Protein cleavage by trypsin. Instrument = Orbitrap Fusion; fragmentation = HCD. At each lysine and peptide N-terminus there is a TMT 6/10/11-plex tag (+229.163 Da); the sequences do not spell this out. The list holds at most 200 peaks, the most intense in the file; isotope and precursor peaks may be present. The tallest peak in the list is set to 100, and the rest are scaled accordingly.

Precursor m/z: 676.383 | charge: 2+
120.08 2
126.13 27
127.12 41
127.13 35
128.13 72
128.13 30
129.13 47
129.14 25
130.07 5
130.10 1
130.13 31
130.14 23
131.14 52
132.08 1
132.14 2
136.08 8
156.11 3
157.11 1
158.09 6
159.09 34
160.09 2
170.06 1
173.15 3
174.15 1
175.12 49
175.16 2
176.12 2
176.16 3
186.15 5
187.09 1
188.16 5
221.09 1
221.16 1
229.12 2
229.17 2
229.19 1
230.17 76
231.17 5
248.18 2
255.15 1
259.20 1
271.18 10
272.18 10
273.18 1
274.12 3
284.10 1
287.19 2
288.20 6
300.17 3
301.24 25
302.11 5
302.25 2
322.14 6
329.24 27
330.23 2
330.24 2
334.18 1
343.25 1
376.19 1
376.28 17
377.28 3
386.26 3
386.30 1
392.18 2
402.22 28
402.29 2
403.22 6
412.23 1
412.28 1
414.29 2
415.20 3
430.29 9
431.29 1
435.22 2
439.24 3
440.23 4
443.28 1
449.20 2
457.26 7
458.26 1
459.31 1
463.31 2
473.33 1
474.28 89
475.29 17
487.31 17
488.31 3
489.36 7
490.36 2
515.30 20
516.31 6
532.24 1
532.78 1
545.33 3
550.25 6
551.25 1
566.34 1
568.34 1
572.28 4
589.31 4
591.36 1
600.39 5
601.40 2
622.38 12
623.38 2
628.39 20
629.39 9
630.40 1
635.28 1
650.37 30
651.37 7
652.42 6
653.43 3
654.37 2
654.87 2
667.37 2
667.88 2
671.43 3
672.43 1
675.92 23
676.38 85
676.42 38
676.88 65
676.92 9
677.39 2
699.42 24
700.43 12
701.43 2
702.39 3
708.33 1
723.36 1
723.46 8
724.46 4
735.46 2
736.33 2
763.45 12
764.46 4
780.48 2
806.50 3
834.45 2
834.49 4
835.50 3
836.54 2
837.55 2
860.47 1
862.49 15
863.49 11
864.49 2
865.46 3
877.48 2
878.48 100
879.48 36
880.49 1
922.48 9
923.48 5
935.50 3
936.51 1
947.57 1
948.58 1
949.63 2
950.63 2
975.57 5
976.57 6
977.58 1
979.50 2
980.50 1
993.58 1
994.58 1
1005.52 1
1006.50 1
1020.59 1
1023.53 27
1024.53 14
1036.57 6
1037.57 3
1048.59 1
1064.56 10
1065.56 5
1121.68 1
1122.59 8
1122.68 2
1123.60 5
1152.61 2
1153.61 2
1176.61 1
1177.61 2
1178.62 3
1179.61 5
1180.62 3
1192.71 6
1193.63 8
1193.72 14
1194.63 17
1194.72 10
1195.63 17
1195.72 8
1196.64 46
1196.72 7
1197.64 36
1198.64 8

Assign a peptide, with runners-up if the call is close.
{"VTGYLDWIR": 0.99}

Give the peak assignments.
126.13: reporter ion | 127.12: reporter ion | 127.13: reporter ion | 128.13: reporter ion | 128.13: reporter ion | 129.13: reporter ion | 129.14: reporter ion | 130.13: reporter ion | 130.14: reporter ion | 131.14: reporter ion | 132.14: reporter ion isotope | 136.08: Y immonium | 157.11: y1-H2O | 158.09: y1-NH3 | 159.09: W immonium | 160.09: W immonium isotope | 175.12: y1 | 176.12: y1 isotope | 221.09: internal GY | 229.12: internal LD | 230.17: cleaved tag | 231.17: cleaved tag isotope | 271.18: y2-NH3 | 272.18: internal WI-CO | 273.18: internal WI-CO isotope | 274.12: internal DW-CO | 288.20: y2 | 300.17: internal WI | 301.24: a1 | 302.11: internal DW | 302.25: a1 isotope | 322.14: internal TGY | 329.24: b1 | 330.24: b1 isotope | 334.18: internal GYL | 392.18: internal YLD | 402.29: a2 | 412.28: b2-H2O | 415.20: internal LDW | 430.29: b2 | 431.29: b2 isotope | 435.22: internal TGYL | 449.20: internal GYLD | 457.26: y3-NH3 | 458.26: y3-NH3 isotope | 459.31: a3 | 474.28: y3 | 475.29: y3 isotope | 487.31: b3 | 488.31: b3 isotope | 572.28: y4-NH3 | 589.31: y4 | 622.38: a4 | 623.38: a4 isotope | 650.37: b4 | 651.37: b4 isotope | 667.37: precursor-H2O++ | 667.88: precursor-H2O++ isotope | 676.38: precursor++ | 676.88: precursor++ isotope | 677.39: precursor++ 2nd isotope | 702.39: y5 | 735.46: a5 | 763.45: b5 | 764.46: b5 isotope | 860.47: b6-H2O | 865.46: y6 | 878.48: b6 | 879.48: b6 isotope | 880.49: b6 2nd isotope | 922.48: y7 | 923.48: y7 isotope | 1005.52: y8-H2O | 1006.50: y8-NH3 | 1023.53: y8 | 1024.53: y8 isotope | 1036.57: a7 | 1037.57: a7 isotope | 1064.56: b7 | 1065.56: b7 isotope
Another precursor seems to contribute: GDLIAYLK [z=2] - 376.28: y1 | 402.22: b2 | 489.36: y2 | 515.30: b3 | 628.39: b4 | 652.42: y3 | 699.42: b5 | 723.46: y4 | 836.54: y5 | 862.49: b6 | 949.63: y6 | 975.57: b7